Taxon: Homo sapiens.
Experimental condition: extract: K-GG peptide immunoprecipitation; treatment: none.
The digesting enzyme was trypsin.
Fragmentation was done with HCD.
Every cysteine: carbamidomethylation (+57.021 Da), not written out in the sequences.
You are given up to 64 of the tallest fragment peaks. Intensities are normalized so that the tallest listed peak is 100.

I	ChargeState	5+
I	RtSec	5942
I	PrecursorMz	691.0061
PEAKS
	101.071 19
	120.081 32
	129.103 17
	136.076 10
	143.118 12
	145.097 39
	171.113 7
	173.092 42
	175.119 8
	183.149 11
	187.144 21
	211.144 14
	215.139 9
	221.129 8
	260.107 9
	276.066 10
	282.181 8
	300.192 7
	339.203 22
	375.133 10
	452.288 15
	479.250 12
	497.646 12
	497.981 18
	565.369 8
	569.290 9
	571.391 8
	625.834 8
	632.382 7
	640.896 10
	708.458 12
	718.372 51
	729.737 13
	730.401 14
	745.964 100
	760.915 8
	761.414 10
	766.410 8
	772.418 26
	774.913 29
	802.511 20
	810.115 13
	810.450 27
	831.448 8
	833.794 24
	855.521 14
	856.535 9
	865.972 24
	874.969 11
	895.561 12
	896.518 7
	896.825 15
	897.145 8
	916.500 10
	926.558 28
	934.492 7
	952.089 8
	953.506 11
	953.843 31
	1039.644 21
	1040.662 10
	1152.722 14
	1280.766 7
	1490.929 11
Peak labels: 101.071: immonium Q; 120.081: immonium F; 143.118: GI-28 internal; 171.113: GI internal; 175.119: y1; 183.149: IP-28 internal; 187.144: a2; 211.144: IP internal; 215.139: b2; 276.066: DC internal; 282.181: LSV-18 internal; 300.192: LSV internal; 339.203: PLQ internal; 375.133: VDC internal; 452.288: IPLQ internal; 479.250: b13^3; 497.646: y13^3; 497.981: y13^3 isotope; 565.369: PLQLL internal; 569.290: b10^2; 571.391: y5; 625.834: b11^2; 632.382: y11-17^2; 640.896: y11^2; 708.458: y6; 718.372: b13^2; 745.964: y13^2; 766.410: b14-17^2; 774.913: b14^2; 802.511: y14^2; 831.448: b15^2; 855.521: y7; 865.972: b16-18^2; 874.969: b16^2; 895.561: y16^2; 926.558: y8; 952.089: y17^2; 1039.644: y9; 1152.722: y10; 1280.766: y11; 1490.929: y13
Possible sequences:
  TIKVPHSVDCLQGILSVIPLQLLAFHLAVLR - very strong
Modified residues: only the fixed ones
Theoretical neutral mass: 3449.9949 Da
Precursor mass error: -0.2 ppm
Cleavages seen: 17 of 30
Taxon: Homo sapiens
Observed mass: 3449.994 Da
Residues whose order the peaks leave open: T1-I2, K3-C10, Q12-G13, P19-L20, L27-L30